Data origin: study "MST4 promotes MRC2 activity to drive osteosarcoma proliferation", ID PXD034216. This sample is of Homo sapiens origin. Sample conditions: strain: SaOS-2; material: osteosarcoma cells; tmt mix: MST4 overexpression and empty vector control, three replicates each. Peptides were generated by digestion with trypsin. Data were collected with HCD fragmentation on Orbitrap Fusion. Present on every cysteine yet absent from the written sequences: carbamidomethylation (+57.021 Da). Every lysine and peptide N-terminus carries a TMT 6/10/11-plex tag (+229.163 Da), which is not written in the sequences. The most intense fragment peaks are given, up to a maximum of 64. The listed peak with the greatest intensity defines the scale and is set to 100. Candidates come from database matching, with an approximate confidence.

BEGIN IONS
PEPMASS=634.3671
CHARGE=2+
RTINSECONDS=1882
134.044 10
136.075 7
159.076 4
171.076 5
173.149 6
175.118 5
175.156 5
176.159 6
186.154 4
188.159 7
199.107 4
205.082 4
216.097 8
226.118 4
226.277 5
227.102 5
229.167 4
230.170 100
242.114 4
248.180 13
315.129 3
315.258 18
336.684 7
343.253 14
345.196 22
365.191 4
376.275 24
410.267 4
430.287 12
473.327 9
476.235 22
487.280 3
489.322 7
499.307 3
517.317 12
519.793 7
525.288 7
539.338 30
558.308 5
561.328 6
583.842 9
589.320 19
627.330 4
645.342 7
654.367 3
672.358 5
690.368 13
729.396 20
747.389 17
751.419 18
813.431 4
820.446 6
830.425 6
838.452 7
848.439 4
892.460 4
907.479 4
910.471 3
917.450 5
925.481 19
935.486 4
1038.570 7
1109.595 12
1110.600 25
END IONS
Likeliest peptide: ISSPDYK - high, 99%
Mods: only the fixed ones
Formula: C52[13C]8H96N10[15N]2O17
Calculated mass: 1266.7225 Da
Bonds covered: 6 of 6
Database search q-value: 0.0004
Measured neutral mass: 1266.720 Da
Peak labels:
- imm(Y), 136.075
- whole tag, 230.170
- a(1), 315.258
- b(1), 343.253
- y(1), 376.275
- b(2), 430.287
- a(3), 489.322
- b(3)-H2O, 499.307
- b(3), 517.317
- y(2), 539.338
- y(3), 654.367
- b(5), 729.396
- y(4), 751.419
- y(5)-H2O, 820.446
- y(5), 838.452
- b(6), 892.460
- y(6)-H2O, 907.479
- y(6), 925.481